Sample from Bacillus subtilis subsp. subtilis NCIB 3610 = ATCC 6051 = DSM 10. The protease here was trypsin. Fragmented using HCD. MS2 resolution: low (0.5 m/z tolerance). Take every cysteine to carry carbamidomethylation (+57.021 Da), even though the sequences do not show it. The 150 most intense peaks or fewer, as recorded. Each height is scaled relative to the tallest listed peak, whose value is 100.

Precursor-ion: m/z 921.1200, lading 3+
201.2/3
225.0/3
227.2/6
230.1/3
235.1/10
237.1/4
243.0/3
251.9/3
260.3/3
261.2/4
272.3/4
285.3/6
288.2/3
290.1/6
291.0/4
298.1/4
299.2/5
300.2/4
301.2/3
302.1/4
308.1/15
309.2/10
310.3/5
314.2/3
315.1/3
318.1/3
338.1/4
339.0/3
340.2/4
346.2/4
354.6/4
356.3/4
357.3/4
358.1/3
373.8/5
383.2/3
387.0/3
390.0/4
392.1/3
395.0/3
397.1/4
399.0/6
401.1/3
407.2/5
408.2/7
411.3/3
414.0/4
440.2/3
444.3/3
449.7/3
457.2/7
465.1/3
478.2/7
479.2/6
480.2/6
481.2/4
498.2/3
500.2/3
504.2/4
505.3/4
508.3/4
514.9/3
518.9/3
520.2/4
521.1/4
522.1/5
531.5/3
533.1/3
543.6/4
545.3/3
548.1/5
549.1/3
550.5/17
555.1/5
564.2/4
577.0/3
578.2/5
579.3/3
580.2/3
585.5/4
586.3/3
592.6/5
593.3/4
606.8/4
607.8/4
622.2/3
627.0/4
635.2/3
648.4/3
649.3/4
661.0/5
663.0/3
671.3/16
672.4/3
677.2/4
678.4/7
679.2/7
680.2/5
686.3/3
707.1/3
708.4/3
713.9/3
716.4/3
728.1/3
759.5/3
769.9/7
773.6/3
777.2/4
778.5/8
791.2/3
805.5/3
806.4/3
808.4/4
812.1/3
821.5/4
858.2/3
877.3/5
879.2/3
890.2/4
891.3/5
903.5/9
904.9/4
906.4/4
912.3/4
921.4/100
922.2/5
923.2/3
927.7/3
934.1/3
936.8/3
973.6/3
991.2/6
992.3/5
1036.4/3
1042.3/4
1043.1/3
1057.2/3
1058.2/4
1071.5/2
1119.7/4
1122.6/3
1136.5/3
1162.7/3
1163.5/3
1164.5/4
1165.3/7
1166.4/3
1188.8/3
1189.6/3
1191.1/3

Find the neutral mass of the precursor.
Result 2760.338 Da; calc: (m/z − 1.00728) × 3.

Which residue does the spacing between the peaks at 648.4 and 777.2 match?
The spacing of 128.8 matches glutamate (E), whose residue mass is 129.0.

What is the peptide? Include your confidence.
#1 VGKPHCPEHGIEITSQTIEQMVDR - 99%

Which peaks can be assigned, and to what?
b(10)^2+: 550.5
b(12)^2+: 671.3
b(14)^2+: 778.5
b(6): 679.2
y(8): 991.2
y(2): 290.1
b(3): 285.3
y(8) M+1: 992.3
y(6): 777.2
y(7): 890.2
y(4): 520.2
y(5): 648.4

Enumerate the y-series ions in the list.
y2, y4, y5, y6, y7 and y8.